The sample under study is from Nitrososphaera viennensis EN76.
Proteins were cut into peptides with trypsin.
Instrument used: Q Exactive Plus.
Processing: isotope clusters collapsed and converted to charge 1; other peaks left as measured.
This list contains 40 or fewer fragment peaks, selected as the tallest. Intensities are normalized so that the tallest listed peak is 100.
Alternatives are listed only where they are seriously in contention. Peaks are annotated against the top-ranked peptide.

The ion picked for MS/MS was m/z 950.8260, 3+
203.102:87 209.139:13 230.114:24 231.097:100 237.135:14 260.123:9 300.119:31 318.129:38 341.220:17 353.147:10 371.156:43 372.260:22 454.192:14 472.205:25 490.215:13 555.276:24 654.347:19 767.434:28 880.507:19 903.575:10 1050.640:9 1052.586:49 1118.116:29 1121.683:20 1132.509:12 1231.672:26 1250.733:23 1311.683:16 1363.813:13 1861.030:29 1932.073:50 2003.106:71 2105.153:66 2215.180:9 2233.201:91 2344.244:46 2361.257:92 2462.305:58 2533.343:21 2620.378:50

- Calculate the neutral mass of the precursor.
  That works out to 2849.456 Da: (m/z − 1.00728) × 3.

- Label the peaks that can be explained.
  * 372.260 = y3 +PKK
* 903.575 = y7
* 1050.640 = y8 +F
* 1121.683 = y9 +A
* 1250.733 = y10 +E
* 1363.813 = y11 +L
* 1861.030 = y16
* 1932.073 = y17 +A
* 2003.106 = y18 +A
* 1052.586 = y19^2 +T
* 2233.201 = y20 +E
* 2361.257 = y21 +Q
* 2462.305 = y22 +T
* 2533.343 = y23 +A
* 2620.378 = y24 +S
* 231.097 = b2 +TE
* 318.129 = b3 +S
* 490.215 = b5 +AT
* 2215.180 = y20-18
* 2344.244 = y21-17
* 300.119 = b3-18
* 371.156 = b4-18
* 472.205 = b5-18
* 203.102 = a2
* 230.114 = int. TQ
* 260.123 = int. SAT

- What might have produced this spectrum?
  * TESATQETAATTTGHLEAFLYRVPKK - 99%

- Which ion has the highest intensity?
  The peak at m/z 231.097 comes from b2, that is, the first 2 residues (TE), charge 1+.

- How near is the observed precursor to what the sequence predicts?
  The m/z calculates to 950.8259, so the error is +0.1 ppm.